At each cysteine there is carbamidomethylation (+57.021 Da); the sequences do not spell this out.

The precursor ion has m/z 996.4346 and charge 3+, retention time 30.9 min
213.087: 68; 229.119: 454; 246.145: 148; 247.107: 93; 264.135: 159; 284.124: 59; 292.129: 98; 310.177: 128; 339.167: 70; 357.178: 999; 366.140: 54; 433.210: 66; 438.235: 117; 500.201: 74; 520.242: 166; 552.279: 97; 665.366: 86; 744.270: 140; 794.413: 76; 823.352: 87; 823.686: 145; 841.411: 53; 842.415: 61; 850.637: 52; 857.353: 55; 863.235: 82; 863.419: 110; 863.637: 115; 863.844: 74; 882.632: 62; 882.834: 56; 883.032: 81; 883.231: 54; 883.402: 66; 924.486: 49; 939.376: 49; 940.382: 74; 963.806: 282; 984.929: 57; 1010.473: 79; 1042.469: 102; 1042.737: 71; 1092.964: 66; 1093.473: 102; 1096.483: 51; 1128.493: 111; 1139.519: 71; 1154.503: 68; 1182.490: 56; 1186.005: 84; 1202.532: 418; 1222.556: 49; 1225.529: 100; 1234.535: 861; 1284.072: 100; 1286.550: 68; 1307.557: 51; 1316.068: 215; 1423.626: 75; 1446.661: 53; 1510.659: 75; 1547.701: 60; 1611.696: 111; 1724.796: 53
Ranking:
* DIQYPDATDEDITSHM[Oxidation]ESEELNGAYK | very strong
PTMs: oxidation on M16
Monoisotopic mass: 2986.2662 Da
Precursor mass error: +5.3 ppm
Backbone bonds with an ion: 19 of 25
Taxon: Homo sapiens
Measured neutral mass: 2986.282 Da
Stretches of unproven order: D1-I2, T8-D9, E10-D11, S18-E19, G23-A24, Y25-K26
Marked peaks: y2 (310.177) | y4 (438.235) | y5 (552.279) | y6 (665.366) | y7 (794.413) | y9 (1010.473) | y10 (1139.519) | y11 (1286.550) | y12 (1423.626) | y13 (1510.659) | y14 (1611.696) | y15 (1724.796) | y17++ (984.929) | y19++ (1092.964) | y20++ (1128.493) | y21++ (1186.005) | y22++ (1234.535) | y23++ (1316.068) | b2 (229.119) | b3 (357.178) | b4 (520.242) | y11-CH4SO (1222.556) | y13-CH4SO (1446.661) | y14-CH4SO (1547.701) | y20-CH4SO++ (1096.483) | y22-CH4SO++ (1202.532) | y22-H2O++ (1225.529) | y23-NH3++ (1307.557) | b3-H2O (339.167) | internal PD (213.087) | internal QY-CO (264.135) | internal PDA (284.124) | internal QY (292.129) | internal PDATD (500.201) | y19++ isotope (1093.473)

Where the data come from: The material is from Homo sapiens. Sample details: material: breast milk. The experiment used HCD for fragmentation.